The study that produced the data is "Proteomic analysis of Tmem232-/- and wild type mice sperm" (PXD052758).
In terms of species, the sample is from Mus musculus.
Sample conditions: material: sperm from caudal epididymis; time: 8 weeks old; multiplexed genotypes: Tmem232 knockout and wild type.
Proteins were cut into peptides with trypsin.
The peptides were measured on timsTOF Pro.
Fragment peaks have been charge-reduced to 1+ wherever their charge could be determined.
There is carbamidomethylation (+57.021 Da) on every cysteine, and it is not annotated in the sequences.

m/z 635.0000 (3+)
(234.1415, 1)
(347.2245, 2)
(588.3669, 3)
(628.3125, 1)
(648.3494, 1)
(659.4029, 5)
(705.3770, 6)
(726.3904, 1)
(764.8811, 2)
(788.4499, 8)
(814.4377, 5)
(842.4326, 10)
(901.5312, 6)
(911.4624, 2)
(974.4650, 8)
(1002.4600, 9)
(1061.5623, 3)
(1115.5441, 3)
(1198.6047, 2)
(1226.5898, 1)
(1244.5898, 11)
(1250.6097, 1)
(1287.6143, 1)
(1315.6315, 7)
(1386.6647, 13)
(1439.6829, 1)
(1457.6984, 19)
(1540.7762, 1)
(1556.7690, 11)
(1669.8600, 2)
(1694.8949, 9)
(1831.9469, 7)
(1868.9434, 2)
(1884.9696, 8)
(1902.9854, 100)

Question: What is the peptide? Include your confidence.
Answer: AHSRPVGHCLEAAAVLSK, 0.99

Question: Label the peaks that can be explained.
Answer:
234.1415	y2
347.2245	y3
588.3669	y6
659.4029	y7
788.4499	y8
901.5312	y9
1061.5623	y10
1198.6047	y11
628.3125	y12++
726.3904	y14++
1694.8949	y16
1831.9469	y17
648.3494	b6
705.3770	b7
842.4326	b8
1002.4600	b9
1115.5441	b10
1244.5898	b11
1315.6315	b12
1386.6647	b13
1457.6984	b14
1556.7690	b15
1669.8600	b16
1226.5898	b11-H2O
1439.6829	b14-H2O
814.4377	a8
974.4650	a9
1902.9854	p

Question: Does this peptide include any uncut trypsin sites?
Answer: There are none.

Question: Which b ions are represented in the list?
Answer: b6, b7, b8, b9, b10, b11, b12, b13, b14, b15 and b16.

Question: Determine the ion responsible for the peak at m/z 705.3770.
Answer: The signal at m/z 705.3770 is annotated b7: the first 7 residues (AHSRPVG), charge 1+.

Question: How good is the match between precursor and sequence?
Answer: Compared with the calculated m/z (635.0037), the error amounts to -5.9 ppm.